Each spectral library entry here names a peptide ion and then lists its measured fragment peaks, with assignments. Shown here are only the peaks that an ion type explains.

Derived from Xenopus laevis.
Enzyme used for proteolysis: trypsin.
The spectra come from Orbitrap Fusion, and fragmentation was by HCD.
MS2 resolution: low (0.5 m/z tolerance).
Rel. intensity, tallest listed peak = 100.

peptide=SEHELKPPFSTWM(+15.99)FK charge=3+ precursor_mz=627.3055
<peaks>
129.07/100 [y1-H2O],
147.08/34 [y1],
159.03/26 [immonium W],
294.17/31 [y2],
336.11/20 [b3-H2O],
354.17/26 [b3],
411.32/35 [b7++],
441.14/22 [y3],
459.99/30 [b8++],
483.09/52 [b4],
555.37/44 [y13+++],
578.91/93 [y9++],
596.30/53 [b5],
618.74/25 [b11-NH3++ or b11-H2O++],
815.31/39 [y6],
816.33/19 [y6 isotope],
832.70/23 [y13++],
918.48/21 [b8],
962.39/17 [y7],
1156.56/25 [y9],
1157.57/20 [y9 isotope],
1284.70/3 [y10]
</peaks>
P(correct): 98%